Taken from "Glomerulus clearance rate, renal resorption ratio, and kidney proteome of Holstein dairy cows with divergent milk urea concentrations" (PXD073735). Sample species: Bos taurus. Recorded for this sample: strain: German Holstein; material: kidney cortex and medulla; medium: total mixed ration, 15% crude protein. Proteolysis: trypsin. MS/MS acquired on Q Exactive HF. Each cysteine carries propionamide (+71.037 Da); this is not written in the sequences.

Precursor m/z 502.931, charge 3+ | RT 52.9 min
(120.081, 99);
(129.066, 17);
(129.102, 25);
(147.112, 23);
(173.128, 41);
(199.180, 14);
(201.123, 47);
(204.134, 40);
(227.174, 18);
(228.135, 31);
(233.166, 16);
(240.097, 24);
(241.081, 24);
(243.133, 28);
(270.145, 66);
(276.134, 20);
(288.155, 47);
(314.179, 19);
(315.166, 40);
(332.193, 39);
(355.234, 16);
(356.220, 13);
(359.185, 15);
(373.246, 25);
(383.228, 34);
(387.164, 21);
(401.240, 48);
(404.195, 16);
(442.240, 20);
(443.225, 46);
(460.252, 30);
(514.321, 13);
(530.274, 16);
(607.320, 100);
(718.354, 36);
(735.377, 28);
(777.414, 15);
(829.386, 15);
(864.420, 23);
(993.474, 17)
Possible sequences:
1) ISSLLEEQFQQGK | confident
Mods: none
Calculated mass: 1505.7726 Da
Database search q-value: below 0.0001
Precursor neutral mass: 1505.771 Da
Ion assignments: 120.08: Imm-F, 129.10: y1-H2O, 147.11: y1, 173.13: a2, 199.18: int. LL-CO, 201.12: b2, 204.13: y2, 227.17: int. LL, 243.13: int. LE, 270.15: b3-H2O, 276.13: int. QF, 288.16: b3, 315.17: y3-NH3, 332.19: y3, 356.22: int. LLE, 373.25: a4, 383.23: b4-H2O, 401.24: b4, 404.20: int. QFQ, 442.24: y4-H2O, 443.23: y4-NH3, 460.25: y4, 514.32: b5, 607.32: y5, 718.35: y6-NH3, 735.38: y6, 864.42: y7